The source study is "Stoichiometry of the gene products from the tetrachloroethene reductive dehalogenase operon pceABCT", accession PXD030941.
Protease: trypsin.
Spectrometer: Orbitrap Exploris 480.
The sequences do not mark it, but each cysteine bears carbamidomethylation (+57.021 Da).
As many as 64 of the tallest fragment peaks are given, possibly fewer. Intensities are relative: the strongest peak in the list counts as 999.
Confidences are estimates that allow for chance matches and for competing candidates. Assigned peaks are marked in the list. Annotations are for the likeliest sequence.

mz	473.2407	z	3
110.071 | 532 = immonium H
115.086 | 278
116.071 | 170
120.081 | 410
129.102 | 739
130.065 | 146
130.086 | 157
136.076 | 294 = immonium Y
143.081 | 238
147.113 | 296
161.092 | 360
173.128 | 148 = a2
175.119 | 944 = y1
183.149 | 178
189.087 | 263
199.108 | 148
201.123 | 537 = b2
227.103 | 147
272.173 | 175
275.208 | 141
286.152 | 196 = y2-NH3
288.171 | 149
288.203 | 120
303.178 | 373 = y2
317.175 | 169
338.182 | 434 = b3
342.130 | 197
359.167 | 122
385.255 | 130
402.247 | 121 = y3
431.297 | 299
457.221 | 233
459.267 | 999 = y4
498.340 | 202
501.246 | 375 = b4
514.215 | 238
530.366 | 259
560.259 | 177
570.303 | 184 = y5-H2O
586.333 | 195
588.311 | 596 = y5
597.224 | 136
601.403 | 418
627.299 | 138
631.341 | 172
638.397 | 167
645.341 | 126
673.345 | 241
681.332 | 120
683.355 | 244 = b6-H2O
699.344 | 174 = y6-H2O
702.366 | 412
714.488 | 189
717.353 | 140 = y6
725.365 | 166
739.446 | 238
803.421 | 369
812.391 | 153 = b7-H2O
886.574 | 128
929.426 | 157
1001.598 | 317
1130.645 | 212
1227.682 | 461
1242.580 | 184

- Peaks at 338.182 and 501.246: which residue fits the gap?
  It works out to 163.064, which fits tyrosine (Y) (residue mass 163.063).

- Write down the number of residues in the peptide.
  Number of residues: 12.

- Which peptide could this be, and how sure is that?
  1) SLHYLSEEGVQR - confident

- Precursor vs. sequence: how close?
  Expected m/z 473.2405; deviation +0.4 ppm.